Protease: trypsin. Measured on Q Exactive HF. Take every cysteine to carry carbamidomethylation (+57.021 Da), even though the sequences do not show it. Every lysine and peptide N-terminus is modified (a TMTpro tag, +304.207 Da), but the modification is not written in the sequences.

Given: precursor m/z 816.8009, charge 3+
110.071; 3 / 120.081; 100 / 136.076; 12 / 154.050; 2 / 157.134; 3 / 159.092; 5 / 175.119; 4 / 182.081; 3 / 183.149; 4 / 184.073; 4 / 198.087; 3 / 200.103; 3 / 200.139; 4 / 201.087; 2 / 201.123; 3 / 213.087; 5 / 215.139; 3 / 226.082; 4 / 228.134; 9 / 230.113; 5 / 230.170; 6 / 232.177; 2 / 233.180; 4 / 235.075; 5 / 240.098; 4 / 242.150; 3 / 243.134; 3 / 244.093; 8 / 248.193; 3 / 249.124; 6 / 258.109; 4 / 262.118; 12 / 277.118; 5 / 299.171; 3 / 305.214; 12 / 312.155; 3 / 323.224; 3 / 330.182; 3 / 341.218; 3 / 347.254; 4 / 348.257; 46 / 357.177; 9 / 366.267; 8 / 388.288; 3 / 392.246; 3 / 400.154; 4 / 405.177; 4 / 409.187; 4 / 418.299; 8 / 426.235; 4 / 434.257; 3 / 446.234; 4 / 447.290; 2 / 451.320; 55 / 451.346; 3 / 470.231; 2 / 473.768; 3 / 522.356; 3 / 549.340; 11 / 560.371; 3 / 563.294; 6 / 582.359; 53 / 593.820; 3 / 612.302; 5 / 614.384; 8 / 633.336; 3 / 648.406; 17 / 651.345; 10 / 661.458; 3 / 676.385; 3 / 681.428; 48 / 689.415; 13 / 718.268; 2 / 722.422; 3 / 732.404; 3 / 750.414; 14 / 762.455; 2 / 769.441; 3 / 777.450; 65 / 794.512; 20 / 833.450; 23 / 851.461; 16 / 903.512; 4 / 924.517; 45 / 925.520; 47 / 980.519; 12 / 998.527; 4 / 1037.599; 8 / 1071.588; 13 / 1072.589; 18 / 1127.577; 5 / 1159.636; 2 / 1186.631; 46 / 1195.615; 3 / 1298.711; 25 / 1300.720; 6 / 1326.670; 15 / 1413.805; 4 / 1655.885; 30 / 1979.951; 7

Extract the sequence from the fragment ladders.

Precursor record: m/z 816.8009 | charge 3+ | neutral mass 2447.381 Da.

y ladder from the C-terminus, baseline water + proton = 19.018:
y1 451.320: +432.302 = K(+304.21)
y2 582.359: +131.039 = M
y3 681.428: +99.069 = V
y4 794.512: +113.084 = L/I
y6 1037.599: +243.087 = tentatively D + Q, or E + N, or G + W, order unknown
Gap between the last y ion and the whole peptide (MH+): 1410.79 = a gap (residues unknown)

Starting from a proton (1.007), the b series reads from the N-terminus:
b1 418.299: +417.292 = L/I with the terminal +304.21
b2 549.340: +131.041 = M
b3 648.406: +99.066 = V
b4 777.450: +129.044 = E
b5 924.517: +147.067 = F
b6 1071.588: +147.071 = F
b8 1298.711: +227.123 = tentatively A + R, or L/I + N, or Q + V, order unknown

Given the precursor mass, the b ion at 1298.711 and the y ion at 1037.599 break bonds that are 113.09 apart: L/I

Partial sequence: LMVEFF{227.123}L{243.087}LVMK. L is written for L/I.

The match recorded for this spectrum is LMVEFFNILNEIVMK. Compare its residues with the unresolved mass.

- NI: calculated 227.127, observed 227.123
- NE: calculated 243.086, observed 243.087
Whole peptide: calculated 2447.382 Da, measured 2447.381.

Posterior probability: 0.99
Interpreted peaks:
120.081	Imm-F
200.139	int(NI-CO)
215.139	int(EI-CO)
226.082	int(NE-H2O)
228.134	int(NI)
243.134	int(EI)
244.093	int(NE)
249.124	int(EF-CO)
262.118	int(FN)
277.118	int(EF)
305.214	tag ion
341.218	y3(2+)
357.177	int(LNE)
409.187	int(FFN)
418.299	b1
451.320	y1
549.340	b2
582.359	y2
648.406	b3
681.428	y3
777.450	b4
794.512	y4
924.517	b5
925.520	b5+i
1037.599	y6
1071.588	b6
1298.711	b8